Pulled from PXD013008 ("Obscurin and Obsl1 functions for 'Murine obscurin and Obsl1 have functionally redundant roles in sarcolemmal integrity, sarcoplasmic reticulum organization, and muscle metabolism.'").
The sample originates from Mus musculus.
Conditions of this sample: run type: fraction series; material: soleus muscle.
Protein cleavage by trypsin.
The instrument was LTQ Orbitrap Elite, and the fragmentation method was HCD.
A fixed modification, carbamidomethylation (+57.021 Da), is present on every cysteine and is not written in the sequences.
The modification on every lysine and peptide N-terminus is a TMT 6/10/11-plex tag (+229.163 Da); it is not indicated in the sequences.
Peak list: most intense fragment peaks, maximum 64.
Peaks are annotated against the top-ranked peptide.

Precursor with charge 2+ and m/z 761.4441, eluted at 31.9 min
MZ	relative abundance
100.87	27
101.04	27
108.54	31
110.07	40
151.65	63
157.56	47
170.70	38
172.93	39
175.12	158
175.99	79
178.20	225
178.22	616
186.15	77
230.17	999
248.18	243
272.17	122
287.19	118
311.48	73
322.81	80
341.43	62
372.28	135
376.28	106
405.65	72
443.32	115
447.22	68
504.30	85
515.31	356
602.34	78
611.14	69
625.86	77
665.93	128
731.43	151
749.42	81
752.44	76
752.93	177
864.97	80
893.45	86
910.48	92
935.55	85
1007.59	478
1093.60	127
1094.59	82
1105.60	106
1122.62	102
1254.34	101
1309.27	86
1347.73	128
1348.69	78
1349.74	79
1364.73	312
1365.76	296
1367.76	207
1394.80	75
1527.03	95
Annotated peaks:
- 175.12: y1
- 230.17: tag ion
- 272.17: y2
- 287.19: b1
- 372.28: a2
- 504.30: y7++
- 515.31: b3
- 602.34: b4
- 625.86: b8++
- 749.42: b5
- 752.44: precursor-H2O++
- 752.93: precursor-NH3++
- 893.45: b7
- 1007.59: y7
- 1105.60: y8-NH3
- 1122.62: y8
Best match: GLDSFSGKPR - 0.99
Modified residues: only the fixed ones; Elemental formula: C62[13C]8H114N16[15N]2O19; Backbone bonds with an ion: 8 of 9; Protein: Ryanodine receptor 1 (Ryr1, E9PZQ0); Neutral mass: 1520.874 Da; Residues the ladder does not order: S6-G7